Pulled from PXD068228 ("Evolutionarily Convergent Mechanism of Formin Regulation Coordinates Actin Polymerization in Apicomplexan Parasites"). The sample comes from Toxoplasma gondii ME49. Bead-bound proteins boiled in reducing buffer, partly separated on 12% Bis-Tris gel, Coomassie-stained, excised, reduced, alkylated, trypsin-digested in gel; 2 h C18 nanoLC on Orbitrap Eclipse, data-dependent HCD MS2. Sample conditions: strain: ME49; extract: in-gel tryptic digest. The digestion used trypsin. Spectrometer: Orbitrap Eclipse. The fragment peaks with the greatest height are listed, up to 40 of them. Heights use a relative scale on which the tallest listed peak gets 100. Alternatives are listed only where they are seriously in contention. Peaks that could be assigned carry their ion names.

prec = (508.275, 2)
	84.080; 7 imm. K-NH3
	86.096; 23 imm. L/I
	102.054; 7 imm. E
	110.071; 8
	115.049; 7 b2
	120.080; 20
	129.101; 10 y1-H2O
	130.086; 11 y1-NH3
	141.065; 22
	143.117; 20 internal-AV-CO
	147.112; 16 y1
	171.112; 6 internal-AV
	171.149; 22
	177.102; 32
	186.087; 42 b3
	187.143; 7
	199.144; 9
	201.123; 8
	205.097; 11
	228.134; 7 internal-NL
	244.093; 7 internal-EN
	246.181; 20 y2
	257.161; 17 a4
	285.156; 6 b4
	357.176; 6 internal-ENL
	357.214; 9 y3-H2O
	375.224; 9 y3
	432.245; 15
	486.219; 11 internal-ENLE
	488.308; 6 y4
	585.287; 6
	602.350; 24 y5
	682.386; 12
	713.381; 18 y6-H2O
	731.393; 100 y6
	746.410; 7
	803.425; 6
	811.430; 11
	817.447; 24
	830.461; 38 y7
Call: GGAVENLEVK
Estimated confidence: confident
Explained intensity: 66% | Backbone bonds with an ion: 8 of 9 | Protein: Kinesin heavy chain, putative (TGME49_273560, A0A125YU28) | Location: 241-250 | Protein's organism: Toxoplasma gondii | Neutral mass: 1014.535 Da